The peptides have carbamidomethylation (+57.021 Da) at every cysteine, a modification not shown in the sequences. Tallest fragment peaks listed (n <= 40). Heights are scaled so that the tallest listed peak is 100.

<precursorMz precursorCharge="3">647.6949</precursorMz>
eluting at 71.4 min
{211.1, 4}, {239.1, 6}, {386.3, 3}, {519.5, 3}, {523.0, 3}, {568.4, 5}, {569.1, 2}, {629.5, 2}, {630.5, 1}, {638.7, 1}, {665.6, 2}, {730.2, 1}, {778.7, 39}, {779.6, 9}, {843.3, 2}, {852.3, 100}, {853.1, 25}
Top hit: [Delta:H(2)C(2)]-IVFPEGLDERILEAVSK
Estimated probability: 35%
Could also be: none close
Observed mass: 1940.063 Da
Marked peaks:
  211.1 a_2
  239.1 b_2
  519.5 y_14(3+)
  523.0 y_9(2+)
  568.4 y_15(3+)
  629.5 y_6-NH3
  665.6 y_12(2+)
  778.7 y_14(2+)
  852.3 y_15(2+)

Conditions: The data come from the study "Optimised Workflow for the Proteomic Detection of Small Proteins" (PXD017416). The analysed material came from Bacillus subtilis subsp. subtilis str. 168. Experimental condition: strain: 168 trp+; material: cells (intracellular proteins); extract: Lys-C digest; method: LTQ Orbitrap Elite, CID. The technique used to fragment the peptides was CID. Low-resolution MS/MS; allow 0.5 m/z on fragment masses.